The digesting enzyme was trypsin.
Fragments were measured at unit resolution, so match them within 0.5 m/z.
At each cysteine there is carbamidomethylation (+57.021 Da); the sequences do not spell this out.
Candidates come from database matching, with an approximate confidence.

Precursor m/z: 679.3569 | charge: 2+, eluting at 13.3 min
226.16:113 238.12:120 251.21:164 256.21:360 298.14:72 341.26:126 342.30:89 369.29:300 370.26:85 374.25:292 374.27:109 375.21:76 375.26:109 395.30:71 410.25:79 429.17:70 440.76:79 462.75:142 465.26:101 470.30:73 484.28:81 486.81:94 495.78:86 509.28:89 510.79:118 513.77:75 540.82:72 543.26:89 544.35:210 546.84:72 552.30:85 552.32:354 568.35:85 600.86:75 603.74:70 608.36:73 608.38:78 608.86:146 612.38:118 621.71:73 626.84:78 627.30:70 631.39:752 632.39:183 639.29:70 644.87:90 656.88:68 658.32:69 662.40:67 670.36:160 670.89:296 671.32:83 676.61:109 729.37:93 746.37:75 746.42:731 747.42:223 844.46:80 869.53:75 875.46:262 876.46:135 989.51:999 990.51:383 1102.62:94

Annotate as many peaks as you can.
b3-H2O = 238.12, b3 = 256.21, a4 = 341.26, b4 = 369.29, b4+i = 370.26, y3 = 374.25, b5-H2O = 465.26, y4-NH3 = 470.30, y5 = 544.35, y11(2+) = 608.38, b6 = 612.38, y6 = 631.39, y6+i = 632.39, prec-H2O(2+) = 670.36, y7-NH3 = 729.37, y7 = 746.42, y7+i = 747.42, y8 = 875.46, y8+i = 876.46, y9 = 989.51, y9+i = 990.51, y10 = 1102.62

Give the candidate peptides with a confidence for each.
AALLNEDSGIAQR
Confidence: 99%

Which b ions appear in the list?
b3, b4 and b6.